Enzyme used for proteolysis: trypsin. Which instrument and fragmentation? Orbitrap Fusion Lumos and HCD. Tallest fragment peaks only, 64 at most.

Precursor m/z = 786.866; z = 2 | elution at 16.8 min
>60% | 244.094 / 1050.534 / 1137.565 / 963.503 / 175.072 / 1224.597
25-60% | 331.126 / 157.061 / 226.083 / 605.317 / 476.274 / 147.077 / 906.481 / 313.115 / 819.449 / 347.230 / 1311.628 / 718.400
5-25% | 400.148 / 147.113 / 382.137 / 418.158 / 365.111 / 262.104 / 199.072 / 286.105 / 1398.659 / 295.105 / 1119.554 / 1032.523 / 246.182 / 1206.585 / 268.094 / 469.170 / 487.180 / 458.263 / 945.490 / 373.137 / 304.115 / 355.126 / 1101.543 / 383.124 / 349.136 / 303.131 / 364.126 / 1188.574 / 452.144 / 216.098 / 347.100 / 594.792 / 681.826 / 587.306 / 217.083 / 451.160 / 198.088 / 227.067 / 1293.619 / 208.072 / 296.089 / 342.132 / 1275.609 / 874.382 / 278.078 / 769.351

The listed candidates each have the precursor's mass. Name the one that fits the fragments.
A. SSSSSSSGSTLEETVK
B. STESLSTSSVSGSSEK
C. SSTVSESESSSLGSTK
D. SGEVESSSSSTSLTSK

A, SSSSSSSGSTLEETVK. Count of matched b and y ions: 17 for A, 1 for B, 3 for C and 1 for D.

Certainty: confident
Peaks accounted for: b(3)-H2O at 244.094; y(10) at 1050.534; y(11) at 1137.565; y(9) at 963.503; b(2) at 175.072; y(12) at 1224.597; b(4)-H2O at 331.126; b(2)-H2O at 157.061; y(5) at 605.317; y(4) at 476.274; a(2) at 147.077; y(8) at 906.481; y(7) at 819.449; y(3) at 347.230; y(13) at 1311.628; y(6) at 718.400; y(1) at 147.113; b(5)-H2O at 418.158; b(3) at 262.104; y(14) at 1398.659; y(11)-H2O at 1119.554; y(10)-H2O at 1032.523; y(2) at 246.182; y(12)-H2O at 1206.585; y(4)-H2O at 458.263; y(9)-H2O at 945.490; b(4) at 349.136; y(5)-H2O at 587.306; y(13)-H2O at 1293.619